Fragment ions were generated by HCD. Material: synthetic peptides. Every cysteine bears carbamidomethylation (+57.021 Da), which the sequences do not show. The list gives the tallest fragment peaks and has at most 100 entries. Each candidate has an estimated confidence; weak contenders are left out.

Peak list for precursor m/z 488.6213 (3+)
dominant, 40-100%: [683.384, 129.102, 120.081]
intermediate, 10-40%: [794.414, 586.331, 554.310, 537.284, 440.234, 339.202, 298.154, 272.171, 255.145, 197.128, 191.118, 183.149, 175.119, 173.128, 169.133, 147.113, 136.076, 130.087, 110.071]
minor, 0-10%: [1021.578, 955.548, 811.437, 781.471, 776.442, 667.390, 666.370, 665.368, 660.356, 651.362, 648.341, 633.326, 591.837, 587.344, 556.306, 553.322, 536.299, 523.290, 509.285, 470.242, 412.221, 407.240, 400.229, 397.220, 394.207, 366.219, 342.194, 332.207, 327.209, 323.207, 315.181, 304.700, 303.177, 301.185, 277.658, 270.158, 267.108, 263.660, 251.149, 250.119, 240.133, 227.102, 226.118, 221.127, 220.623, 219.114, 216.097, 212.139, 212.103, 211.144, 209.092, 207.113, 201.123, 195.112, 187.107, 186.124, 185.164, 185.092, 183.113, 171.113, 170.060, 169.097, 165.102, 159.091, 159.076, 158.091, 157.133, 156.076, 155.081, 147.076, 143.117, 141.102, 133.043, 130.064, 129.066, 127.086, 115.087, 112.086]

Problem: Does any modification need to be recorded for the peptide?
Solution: Modifications to report: none.

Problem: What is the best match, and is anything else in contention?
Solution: KWKPLQPVSQPR
Chance of being right: 0.99

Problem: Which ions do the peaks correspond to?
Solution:
mz,ion
112.09,R-NH3 immonium
158.09,b2++
159.09,W immonium
175.12,y1
255.15,y2-NH3
272.17,y2
298.15,b2-NH3
315.18,b2
327.21,b5++
339.20,PLQ internal
342.19,y6++
397.22,y7-H2O++
400.23,y3
412.22,QPVS internal
586.33,y5
665.37,y6-H2O
683.38,y6
781.47,b6
794.41,y7-NH3
811.44,y7
1021.58,y9

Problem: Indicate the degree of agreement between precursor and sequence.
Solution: The calculated m/z equals 488.6209; accordingly, the error equals +0.8 ppm.